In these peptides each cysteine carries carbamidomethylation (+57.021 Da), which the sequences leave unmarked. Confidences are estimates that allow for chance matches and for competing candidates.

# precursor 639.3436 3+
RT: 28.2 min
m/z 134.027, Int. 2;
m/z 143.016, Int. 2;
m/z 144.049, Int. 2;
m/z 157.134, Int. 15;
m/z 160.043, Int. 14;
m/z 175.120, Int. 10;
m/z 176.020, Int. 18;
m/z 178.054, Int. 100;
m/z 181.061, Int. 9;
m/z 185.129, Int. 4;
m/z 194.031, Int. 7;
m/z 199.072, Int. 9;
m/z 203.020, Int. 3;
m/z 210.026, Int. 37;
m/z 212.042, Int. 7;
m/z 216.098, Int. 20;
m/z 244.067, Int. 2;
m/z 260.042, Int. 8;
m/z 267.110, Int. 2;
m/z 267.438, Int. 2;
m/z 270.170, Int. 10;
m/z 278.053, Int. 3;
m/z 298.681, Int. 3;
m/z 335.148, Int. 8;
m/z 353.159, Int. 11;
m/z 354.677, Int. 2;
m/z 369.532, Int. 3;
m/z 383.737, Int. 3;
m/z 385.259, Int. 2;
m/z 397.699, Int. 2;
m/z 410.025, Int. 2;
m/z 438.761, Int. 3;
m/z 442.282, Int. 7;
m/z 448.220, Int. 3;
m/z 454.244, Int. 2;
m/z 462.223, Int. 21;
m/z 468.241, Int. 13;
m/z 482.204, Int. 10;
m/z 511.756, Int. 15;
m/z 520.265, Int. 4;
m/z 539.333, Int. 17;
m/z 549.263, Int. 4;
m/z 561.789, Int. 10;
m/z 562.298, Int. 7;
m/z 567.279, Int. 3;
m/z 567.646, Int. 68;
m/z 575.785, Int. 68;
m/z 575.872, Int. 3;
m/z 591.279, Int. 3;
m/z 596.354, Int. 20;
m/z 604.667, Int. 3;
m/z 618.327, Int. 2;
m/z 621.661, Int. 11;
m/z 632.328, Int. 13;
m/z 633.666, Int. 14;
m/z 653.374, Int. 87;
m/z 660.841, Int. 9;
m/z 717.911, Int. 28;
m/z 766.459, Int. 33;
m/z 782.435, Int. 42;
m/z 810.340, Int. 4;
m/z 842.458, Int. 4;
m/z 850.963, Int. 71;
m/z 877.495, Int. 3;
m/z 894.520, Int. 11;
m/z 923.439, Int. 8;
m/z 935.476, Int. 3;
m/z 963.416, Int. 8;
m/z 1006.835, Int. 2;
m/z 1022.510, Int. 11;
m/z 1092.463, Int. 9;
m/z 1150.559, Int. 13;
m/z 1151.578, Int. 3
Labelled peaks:
175.120,y1
385.259,y3
442.282,y4
539.333,y5
270.170,y5^2+
596.354,y6
298.681,y6^2+
653.374,y7
766.459,y8
383.737,y8^2+
894.520,y9
717.911,y14^2+
782.435,y15^2+
850.963,y16^2+
567.646,y16^3+
216.098,b2
353.159,b3
482.204,b4
397.699,b7^2+
923.439,b8
462.223,b8^2+
1022.510,b9
511.756,b9^2+
1150.559,b10
575.785,b10^2+
632.328,b11^2+
660.841,b12^2+
877.495,y9-NH3
842.458,y16-NH3^2+
199.072,b2-NH3
335.148,b3-H2O
567.279,b10-NH3^2+
633.666,precursor-NH3^3+
267.110,internal HE
Assignment: SQHEGRVEVQIGGPGPLR
Confidence: 99%
Mods: none; Chemical formula: C81H134N28O26; Calculated monoisotopic mass: 1915.0024 Da; Error: +3.4 ppm; Matched intensity: 66%; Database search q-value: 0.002; Residues the ladder does not order: S1-Q2, G5-V7, P16-L17

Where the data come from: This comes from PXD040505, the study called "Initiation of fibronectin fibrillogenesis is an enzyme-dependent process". The sample was sourced from Homo sapiens. Proteins reduced with DTT, alkylated with iodoacetamide, trypsin digested in solution or in gel; C18 desalting; reverse-phase nanoLC on a Reprosil capillary; Q Exactive Plus or HF, positive mode, top 10 or top 18 HCD; MaxQuant or Andromeda search with lysine oxidation as a variable modification. Digestion enzyme: trypsin. Ion dissociation was performed by HCD.